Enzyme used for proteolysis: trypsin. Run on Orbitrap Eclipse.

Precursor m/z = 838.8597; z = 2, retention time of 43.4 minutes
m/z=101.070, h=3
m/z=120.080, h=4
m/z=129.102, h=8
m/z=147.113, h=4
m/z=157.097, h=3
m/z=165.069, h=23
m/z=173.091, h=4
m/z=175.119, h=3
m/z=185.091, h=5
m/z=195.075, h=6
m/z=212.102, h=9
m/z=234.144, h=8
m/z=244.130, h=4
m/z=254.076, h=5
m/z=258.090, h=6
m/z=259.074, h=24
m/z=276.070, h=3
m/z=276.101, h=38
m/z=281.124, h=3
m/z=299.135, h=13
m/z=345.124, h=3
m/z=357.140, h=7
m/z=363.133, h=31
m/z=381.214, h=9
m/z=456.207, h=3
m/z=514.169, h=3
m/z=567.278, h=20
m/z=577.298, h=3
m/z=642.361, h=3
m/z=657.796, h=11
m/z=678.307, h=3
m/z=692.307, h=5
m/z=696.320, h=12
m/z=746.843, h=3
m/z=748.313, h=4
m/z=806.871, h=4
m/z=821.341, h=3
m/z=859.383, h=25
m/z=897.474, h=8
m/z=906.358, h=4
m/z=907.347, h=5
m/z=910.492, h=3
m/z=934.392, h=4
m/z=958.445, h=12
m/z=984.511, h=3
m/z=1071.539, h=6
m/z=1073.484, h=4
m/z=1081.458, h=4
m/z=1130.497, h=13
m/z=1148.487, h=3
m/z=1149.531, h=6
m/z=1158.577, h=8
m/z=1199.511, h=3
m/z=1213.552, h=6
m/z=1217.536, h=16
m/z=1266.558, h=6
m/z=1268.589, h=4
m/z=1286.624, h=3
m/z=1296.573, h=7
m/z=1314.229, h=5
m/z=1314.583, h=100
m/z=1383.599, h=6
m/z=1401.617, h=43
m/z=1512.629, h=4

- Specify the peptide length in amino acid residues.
  Residues: 15.

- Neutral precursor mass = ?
  1675.705 Da, the result of (m/z minus 1.00728) times 2.

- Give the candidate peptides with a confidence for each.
  M[Oxidation]QSPSGDVYEGEFSK (firm, 99%)

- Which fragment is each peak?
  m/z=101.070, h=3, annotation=imm. Q
m/z=120.080, h=4, annotation=imm. F
m/z=129.102, h=8, annotation=y1-18
m/z=147.113, h=4, annotation=y1
m/z=157.097, h=3, annotation=int. SP-28
m/z=165.069, h=23, annotation=?
m/z=173.091, h=4, annotation=?
m/z=175.119, h=3, annotation=?
m/z=185.091, h=5, annotation=int. SP
m/z=195.075, h=6, annotation=?
m/z=212.102, h=9, annotation=b2-64
m/z=234.144, h=8, annotation=y2
m/z=244.130, h=4, annotation=?
m/z=254.076, h=5, annotation=?
m/z=258.090, h=6, annotation=b2-18
m/z=259.074, h=24, annotation=b2-17
m/z=276.070, h=3, annotation=?
m/z=276.101, h=38, annotation=b2
m/z=281.124, h=3, annotation=?
m/z=299.135, h=13, annotation=b3-64
m/z=345.124, h=3, annotation=b3-18
m/z=357.140, h=7, annotation=int. PSGD
m/z=363.133, h=31, annotation=b3
m/z=381.214, h=9, annotation=y3
m/z=456.207, h=3, annotation=int. PSGDV
m/z=514.169, h=3, annotation=?
m/z=567.278, h=20, annotation=y5
m/z=577.298, h=3, annotation=?
m/z=642.361, h=3, annotation=?
m/z=657.796, h=11, annotation=y12^2
m/z=678.307, h=3, annotation=y6-18
m/z=692.307, h=5, annotation=y13-18^2
m/z=696.320, h=12, annotation=y6
m/z=746.843, h=3, annotation=?
m/z=748.313, h=4, annotation=?
m/z=806.871, h=4, annotation=?
m/z=821.341, h=3, annotation=?
m/z=859.383, h=25, annotation=y7
m/z=897.474, h=8, annotation=?
m/z=906.358, h=4, annotation=?
m/z=907.347, h=5, annotation=?
m/z=910.492, h=3, annotation=?
m/z=934.392, h=4, annotation=?
m/z=958.445, h=12, annotation=y8
m/z=984.511, h=3, annotation=?
m/z=1071.539, h=6, annotation=?
m/z=1073.484, h=4, annotation=y9
m/z=1081.458, h=4, annotation=?
m/z=1130.497, h=13, annotation=y10
m/z=1148.487, h=3, annotation=?
m/z=1149.531, h=6, annotation=?
m/z=1158.577, h=8, annotation=?
m/z=1199.511, h=3, annotation=y11-18
m/z=1213.552, h=6, annotation=?
m/z=1217.536, h=16, annotation=y11
m/z=1266.558, h=6, annotation=?
m/z=1268.589, h=4, annotation=?
m/z=1286.624, h=3, annotation=?
m/z=1296.573, h=7, annotation=y12-18
m/z=1314.229, h=5, annotation=?
m/z=1314.583, h=100, annotation=y12
m/z=1383.599, h=6, annotation=y13-18
m/z=1401.617, h=43, annotation=y13
m/z=1512.629, h=4, annotation=?